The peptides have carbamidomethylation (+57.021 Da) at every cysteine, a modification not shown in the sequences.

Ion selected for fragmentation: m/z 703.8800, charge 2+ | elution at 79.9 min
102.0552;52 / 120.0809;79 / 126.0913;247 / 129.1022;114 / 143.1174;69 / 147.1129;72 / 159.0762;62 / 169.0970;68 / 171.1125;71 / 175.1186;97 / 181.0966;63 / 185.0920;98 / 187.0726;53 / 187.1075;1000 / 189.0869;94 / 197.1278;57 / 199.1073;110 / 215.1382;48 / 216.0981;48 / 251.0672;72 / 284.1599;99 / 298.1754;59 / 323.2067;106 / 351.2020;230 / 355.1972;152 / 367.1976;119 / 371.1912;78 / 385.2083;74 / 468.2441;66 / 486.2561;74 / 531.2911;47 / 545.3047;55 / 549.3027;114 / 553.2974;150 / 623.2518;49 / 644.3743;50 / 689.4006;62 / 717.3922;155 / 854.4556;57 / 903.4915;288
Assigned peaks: 187.1075 = y2 | 355.1972 = y4 | 553.2974 = y6 | 903.4915 = y10 | 189.0869 = b2 | 854.4556 = b9 | 169.0970 = y2-18 | 284.1599 = b3-18 | 385.2083 = b4-18 | 486.2561 = b5-18 | 171.1125 = TP-28 internal | 181.0966 = TP-18 internal | 197.1278 = VP internal | 199.1073 = TP internal | 215.1382 = TI internal | 298.1754 = VPT internal | 351.2020 = PPGV internal | 367.1976 = PTPA internal | 549.3027 = PPGVPT internal
Suggested sequence: STITTPPGVPTPAPA (probable)
Modifications: none | Chemical formula: C63H103N15O21 | Calculated monoisotopic mass: 1405.7453 Da | Precursor mass error: +0.1 ppm | Matched intensity: 63% | Bonds covered: 5 of 14 | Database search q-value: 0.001 | Protein: Uncharacterized protein (D9Q98_010223, A0A9D4TJV9) | Location: 126-140 | Taxon: Chlorella vulgaris | Observed mass: 1405.745 Da | Specificity: one end was not made by the enzyme | Order taken from the database: S1-T2, I3-T5, P6-V9, P10-T11, P12-A13, P14-A15

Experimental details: In terms of species, the sample is from Chlorella vulgaris. Sample details: material: whole cells; treatment: spark discharge; extract: pellet; time: directly processed. Digestion: trypsin. Data were collected with HCD fragmentation on Q Exactive.